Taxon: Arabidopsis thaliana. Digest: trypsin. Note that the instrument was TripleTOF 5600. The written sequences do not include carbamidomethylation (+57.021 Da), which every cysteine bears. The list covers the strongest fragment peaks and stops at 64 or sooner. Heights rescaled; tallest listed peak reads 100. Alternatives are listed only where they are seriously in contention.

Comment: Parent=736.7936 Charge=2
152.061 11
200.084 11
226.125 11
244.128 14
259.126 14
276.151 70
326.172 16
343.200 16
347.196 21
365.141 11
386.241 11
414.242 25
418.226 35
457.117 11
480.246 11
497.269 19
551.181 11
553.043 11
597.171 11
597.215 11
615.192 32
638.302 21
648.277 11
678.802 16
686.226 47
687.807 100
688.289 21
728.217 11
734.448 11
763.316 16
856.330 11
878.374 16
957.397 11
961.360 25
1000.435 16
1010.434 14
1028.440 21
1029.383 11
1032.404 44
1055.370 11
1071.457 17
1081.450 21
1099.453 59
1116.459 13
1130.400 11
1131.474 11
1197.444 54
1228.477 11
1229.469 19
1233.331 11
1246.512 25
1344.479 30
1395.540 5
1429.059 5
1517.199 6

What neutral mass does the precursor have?
Neutral mass = 2 × (m/z − 1.00728) = 1471.573 Da.

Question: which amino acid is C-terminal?
E (glutamate).

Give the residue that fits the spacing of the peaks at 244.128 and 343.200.
Spacing 99.072 -> valine (V), residue mass 99.068.

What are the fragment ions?
* 244.13 = b2
* 259.13 = y2-NH3
* 276.15 = y2
* 326.17 = b3-NH3
* 343.20 = b3
* 347.20 = y3
* 386.24 = a4
* 414.24 = b4
* 418.23 = y4
* 497.27 = b5-H3PO4
* 648.28 = y6
* 687.81 = precursor-H3PO4²⁺
* 763.32 = y7
* 957.40 = b9-H3PO4
* 961.36 = y9-H3PO4
* 1028.44 = b10-H3PO4
* 1032.40 = y10-H3PO4
* 1055.37 = b9
* 1099.45 = b11-H3PO4
* 1130.40 = y10
* 1131.47 = y11-H3PO4
* 1197.44 = b11
* 1229.47 = y11
* 1246.51 = y12-H3PO4
* 1344.48 = y12

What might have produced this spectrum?
#1 KDVAT[+79.9663]DDDDAAKE: 99%

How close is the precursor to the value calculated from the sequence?
By calculation the m/z is 736.7931, which means an error of +0.7 ppm.

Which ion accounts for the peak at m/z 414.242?
The ion observed at m/z 414.242 is b4. It represents the first 4 residues (KDVA), charge 1+.

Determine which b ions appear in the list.
b2, b3, b4, b9 and b11.

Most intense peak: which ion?
Peak at m/z 687.807, assigned precursor-H3PO4²⁺: the whole peptide after loss of phosphoric acid.